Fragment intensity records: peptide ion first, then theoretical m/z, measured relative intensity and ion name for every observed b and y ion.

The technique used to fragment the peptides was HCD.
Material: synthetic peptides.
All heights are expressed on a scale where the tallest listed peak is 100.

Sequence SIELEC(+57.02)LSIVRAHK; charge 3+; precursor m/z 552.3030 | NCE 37
147.113 <24> = y1
201.123 <67> = b2
284.172 <10> = y2
330.166 <17> = b3
355.209 <6> = y3
405.751 <6> = y7(2+)
462.293 <5> = y8(2+)
511.310 <22> = y4
542.308 <24> = y9(2+)
606.830 <23> = y10(2+)
610.378 <38> = y5
663.372 <15> = y11(2+)
723.462 <25> = y6
727.893 <22> = y12(2+)
732.323 <1> = b6
810.494 <100> = y7
923.578 <40> = y8
1083.609 <32> = y9
1144.592 <2> = b10
1212.652 <15> = y10

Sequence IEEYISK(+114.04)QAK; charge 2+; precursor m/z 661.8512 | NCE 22
147.113 <10> = y1
218.150 <8> = y2
243.134 <73> = b2
346.208 <10> = y3
372.177 <43> = b3
535.240 <40> = b4
540.788 <43> = y8(2+)
588.346 <16> = y4
605.309 <29> = y9(2+)
648.324 <23> = b5
675.378 <92> = y5
735.356 <4> = b6
788.462 <65> = y6
951.526 <61> = y7
977.494 <5> = b7
1080.568 <100> = y8
1105.552 <6> = b8
1176.589 <13> = b9
1209.611 <12> = y9

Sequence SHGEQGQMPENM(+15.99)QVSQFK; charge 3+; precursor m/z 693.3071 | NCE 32
147.113 <16> = y1
225.098 <21> = b2
282.120 <4> = b3
294.181 <31> = y2
298.625 <10> = b6(2+)
362.654 <3> = b7(2+)
411.162 <11> = b4
422.240 <4> = y3
428.174 <4> = b8(2+)
509.272 <49> = y4
539.221 <16> = b5
596.242 <20> = b6
608.340 <28> = y5
612.290 <70> = y10(2+)
671.761 <4> = b12(2+)
724.301 <100> = b7
736.399 <12> = y6
855.341 <76> = b8
883.434 <6> = y7
997.477 <15> = y8
1081.437 <4> = b10
1126.520 <11> = y9
1223.573 <40> = y10